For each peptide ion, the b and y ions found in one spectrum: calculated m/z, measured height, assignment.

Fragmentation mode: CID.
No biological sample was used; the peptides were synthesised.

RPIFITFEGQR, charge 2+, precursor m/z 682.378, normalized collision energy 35
254.161	3	b2
303.178	2	y2
314.202	1	b5²⁺
360.199	76	y3
367.245	5	b3
369.182	1	y6²⁺
438.261	1	b7²⁺
489.242	4	y4
499.259	1	y8²⁺
502.782	3	b8²⁺
514.314	7	b4
531.293	3	b9²⁺
595.322	1	b10²⁺
604.327	4	y10²⁺
627.398	21	b5
636.310	8	y5
728.445	11	b6
737.358	16	y6
850.442	14	y7
875.514	20	b7
997.510	24	y8
1004.556	100	b8
1061.578	12	b9
1110.594	12	y9
1189.636	25	b10
1207.647	96	y10

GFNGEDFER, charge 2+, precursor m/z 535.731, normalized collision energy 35
175.119	41	y1
205.097	13	b2
304.162	7	y2
319.140	13	b3
348.153	1	y5²⁺
376.162	26	b4
376.664	26	y6²⁺
433.686	100	y7²⁺
451.230	11	y3
505.204	10	b5
507.220	4	y8²⁺
566.257	34	y4
620.231	5	b6
695.299	17	y5
752.321	76	y6
767.299	3	b7
866.364	68	y7
896.342	10	b8

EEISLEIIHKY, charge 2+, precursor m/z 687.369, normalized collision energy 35
259.092	30	b2
310.176	62	y2
337.205	1	y5²⁺
372.177	14	b3
401.727	2	y6²⁺
447.235	82	y3
458.269	6	y7²⁺
459.209	9	b4
501.785	27	y8²⁺
558.327	99	y9²⁺
560.319	57	y4
572.293	6	b5
596.832	68	b10²⁺
622.848	21	y10²⁺
673.403	61	y5
701.335	15	b6
802.446	79	y6
814.419	24	b7
915.530	38	y7
927.503	16	b8
1002.562	100	y8
1064.562	47	b9
1115.646	26	y9
1192.657	4	b10
1244.688	1	y10

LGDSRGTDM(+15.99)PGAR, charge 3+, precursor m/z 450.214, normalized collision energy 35
171.113	5	b2
175.119	1	y1
200.619	4	y4²⁺
246.156	1	y2
265.140	1	b5²⁺
274.136	4	y5²⁺
286.140	3	b3
293.651	1	b6²⁺
303.178	2	y3
331.650	2	y6²⁺
344.175	1	b7²⁺
373.172	1	b4
382.174	1	y7²⁺
400.230	31	y4
401.688	12	b8²⁺
410.685	1	y8²⁺
475.206	16	b9²⁺
488.735	2	y9²⁺
523.732	2	b10²⁺
529.273	1	b5
532.251	16	y10²⁺
547.266	5	y5
552.243	1	b11²⁺
586.294	2	b6
587.761	1	b12²⁺
589.765	38	y11²⁺
618.275	100	y12²⁺
662.293	1	y6
687.342	1	b7
763.340	1	y7
802.369	3	b8
820.362	1	y8
949.404	2	b9

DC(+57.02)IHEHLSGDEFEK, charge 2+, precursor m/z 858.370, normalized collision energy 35
276.065	5	b2
276.155	5	y2
389.149	3	b3
406.177	1	y7²⁺
423.224	11	y3
453.200	2	b7²⁺
496.716	1	b8²⁺
525.227	2	b9²⁺
526.208	16	b4
531.249	1	y9²⁺
552.266	31	y4
582.741	8	b10²⁺
647.262	10	b11²⁺
655.250	39	b5
664.299	38	y11²⁺
667.293	5	y5
720.796	34	b12²⁺
720.841	34	y12²⁺
724.315	17	y6
785.317	41	b13²⁺
792.309	32	b6
800.857	100	y13²⁺
811.347	42	y7
905.393	30	b7
924.431	29	y8
992.425	11	b8
1049.447	5	b9
1061.490	50	y9
1164.474	45	b10
1190.532	29	y10
1293.516	14	b11
1327.591	19	y11
1440.585	11	b12
1440.675	11	y12
1569.627	9	b13